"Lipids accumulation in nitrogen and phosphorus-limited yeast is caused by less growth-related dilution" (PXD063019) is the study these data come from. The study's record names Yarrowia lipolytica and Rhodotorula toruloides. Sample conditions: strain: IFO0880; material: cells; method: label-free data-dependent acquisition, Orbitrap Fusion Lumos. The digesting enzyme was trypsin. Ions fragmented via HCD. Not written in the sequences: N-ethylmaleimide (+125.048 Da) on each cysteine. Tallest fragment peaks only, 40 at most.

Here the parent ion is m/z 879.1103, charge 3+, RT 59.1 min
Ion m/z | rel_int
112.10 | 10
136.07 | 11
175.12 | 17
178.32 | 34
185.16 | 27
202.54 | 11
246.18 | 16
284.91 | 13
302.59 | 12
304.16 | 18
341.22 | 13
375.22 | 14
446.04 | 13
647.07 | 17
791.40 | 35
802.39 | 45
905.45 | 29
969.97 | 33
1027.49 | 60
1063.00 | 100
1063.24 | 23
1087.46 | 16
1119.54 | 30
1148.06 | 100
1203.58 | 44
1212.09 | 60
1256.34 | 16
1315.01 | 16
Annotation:
- 246.18: y2 +VK
- 375.22: y3 +E
- 791.40: y15^2+
- 905.45: y17^2+ +LD
- 969.97: y18^2+ +E
- 1027.49: y19^2+ +D
- 1063.00: y20^2+ +A
- 1119.54: y21^2+ +L
- 1148.06: y22^2+ +G
- 1212.09: y23^2+ +Q
- 341.22: b3 +LVQ
- 1203.58: y23-NH3^2+
- 185.16: a2
Top candidate: LVQGLADELDAPRPAAAAQEEDEVK
Match confidence: 0.90
PTMs: none | Formula: C112H183N31O42 | Mass error: -1.8 ppm | Cleavages seen: 10 of 24 | Organism: Rhodotorula toruloides | Observed mass: 2634.309 Da | Order not fixed by the main ion series: L1-V2, L9-D10, A11-D22, V24-K25